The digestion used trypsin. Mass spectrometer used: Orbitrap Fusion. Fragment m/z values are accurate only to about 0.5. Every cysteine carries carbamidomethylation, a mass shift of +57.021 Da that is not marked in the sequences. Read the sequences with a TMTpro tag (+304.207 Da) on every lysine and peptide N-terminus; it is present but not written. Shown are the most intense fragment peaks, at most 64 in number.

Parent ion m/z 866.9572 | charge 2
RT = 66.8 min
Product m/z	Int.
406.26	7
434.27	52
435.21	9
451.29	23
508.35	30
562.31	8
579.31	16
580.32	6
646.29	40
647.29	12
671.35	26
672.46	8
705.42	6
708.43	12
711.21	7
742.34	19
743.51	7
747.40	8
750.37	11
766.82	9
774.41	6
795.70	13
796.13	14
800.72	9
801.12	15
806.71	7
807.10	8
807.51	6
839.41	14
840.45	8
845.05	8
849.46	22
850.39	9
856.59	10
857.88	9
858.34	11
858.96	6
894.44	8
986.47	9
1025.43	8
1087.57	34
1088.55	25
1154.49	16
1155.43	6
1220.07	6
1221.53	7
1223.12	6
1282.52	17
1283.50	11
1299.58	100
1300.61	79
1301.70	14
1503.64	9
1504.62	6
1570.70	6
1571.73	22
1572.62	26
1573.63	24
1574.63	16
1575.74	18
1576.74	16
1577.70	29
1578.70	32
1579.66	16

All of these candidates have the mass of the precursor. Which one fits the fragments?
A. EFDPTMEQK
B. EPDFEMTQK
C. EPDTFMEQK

Answer: C (EPDTFMEQK). The matched b and y ions number 10 for A, 9 for B and 14 for C.

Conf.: near certain, 99%
Identified fragments:
406.26,a(1)
434.27,b(1)
435.21,b(1) iso1
451.29,y(1)
562.31,y(2)-NH3
579.31,y(2)
580.32,y(2) iso1
646.29,b(3)
647.29,b(3) iso1
708.43,y(3)
747.40,b(4)
839.41,y(4)
840.45,y(4) iso1
857.88,precursor-H2O^2
894.44,b(5)
986.47,y(5)
1025.43,b(6)
1087.57,y(6)
1088.55,y(6) iso1
1154.49,b(7)
1155.43,b(7) iso1
1282.52,b(8)
1283.50,b(8) iso1
1299.58,y(8)
1300.61,y(8) iso1